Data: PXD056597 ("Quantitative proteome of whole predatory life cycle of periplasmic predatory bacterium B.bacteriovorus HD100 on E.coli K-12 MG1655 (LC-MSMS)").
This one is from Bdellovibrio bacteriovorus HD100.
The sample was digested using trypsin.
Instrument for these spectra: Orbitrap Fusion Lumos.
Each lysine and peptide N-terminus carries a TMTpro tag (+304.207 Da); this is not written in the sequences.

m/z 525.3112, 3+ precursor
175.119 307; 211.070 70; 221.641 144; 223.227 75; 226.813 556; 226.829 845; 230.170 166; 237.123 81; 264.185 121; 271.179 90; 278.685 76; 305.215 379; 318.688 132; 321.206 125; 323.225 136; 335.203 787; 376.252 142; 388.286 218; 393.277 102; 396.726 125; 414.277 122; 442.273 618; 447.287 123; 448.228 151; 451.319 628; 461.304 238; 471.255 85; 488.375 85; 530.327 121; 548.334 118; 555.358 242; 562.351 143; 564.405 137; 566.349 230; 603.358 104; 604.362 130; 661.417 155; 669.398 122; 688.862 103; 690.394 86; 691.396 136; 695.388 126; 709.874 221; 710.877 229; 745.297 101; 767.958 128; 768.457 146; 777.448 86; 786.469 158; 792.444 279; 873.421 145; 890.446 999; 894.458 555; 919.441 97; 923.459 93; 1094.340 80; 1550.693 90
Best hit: HLNLPEDK
Posterior probability: 0.99
Modifications: only the fixed ones
Calculated mass: 1572.9121 Da
Precursor error: -0.2 ppm
Matched intensity: 32%
From protein: Calcineurin-like phosphoesterase domain-containing protein (Bd0054, Q6MRM2)
Taxon: Bdellovibrio bacteriovorus
Neutral mass: 1572.912 Da
Residues the ladder does not order: none
Annotation:
221.641,b1 2+
305.215,cleaved tag
335.203,b3 2+
396.726,y4 2+
414.277,a1
442.273,b1
451.319,y1
548.334,y2-H2O
555.358,b2
566.349,y2
669.398,b3
695.388,y3
792.444,y4